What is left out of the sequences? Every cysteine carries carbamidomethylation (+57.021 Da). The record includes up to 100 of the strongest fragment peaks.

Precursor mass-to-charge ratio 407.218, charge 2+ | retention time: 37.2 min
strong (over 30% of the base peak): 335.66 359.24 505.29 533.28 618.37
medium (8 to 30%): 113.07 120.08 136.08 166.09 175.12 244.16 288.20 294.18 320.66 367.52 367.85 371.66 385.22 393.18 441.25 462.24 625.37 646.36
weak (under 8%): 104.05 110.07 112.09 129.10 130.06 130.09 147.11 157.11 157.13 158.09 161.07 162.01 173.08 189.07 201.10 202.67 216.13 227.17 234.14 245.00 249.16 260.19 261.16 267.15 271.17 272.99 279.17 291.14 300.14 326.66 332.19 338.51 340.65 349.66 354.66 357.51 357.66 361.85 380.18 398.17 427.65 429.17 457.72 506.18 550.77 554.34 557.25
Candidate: GMALFFK (confidence 90%)
Modifications: none
Calculated monoisotopic mass: 812.4255 Da
Share of listed intensity explained: 13%
Neutral mass: 812.421 Da
Order not fixed by the main ion series: G1-M2
Ions assigned: 104.05 = imm(M) | 120.08 = imm(F) | 129.10 = y1-H2O | 130.09 = y1-NH3 | 147.11 = y1 | 161.07 = a2 | 189.07 = b2 | 294.18 = y2 | 441.25 = y3 | 554.34 = y4 | 625.37 = y5

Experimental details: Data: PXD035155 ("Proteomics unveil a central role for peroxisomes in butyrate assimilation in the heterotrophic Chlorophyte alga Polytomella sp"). The origin of the sample is Polytomella sp. SAG 198.80. Sample details: strain: SAG 198.80; material: cells; medium: HAP medium with acetate (1 gC/L); time: exponential growth phase. Proteins were subjected to digestion with trypsin. Instrument = Q Exactive HF.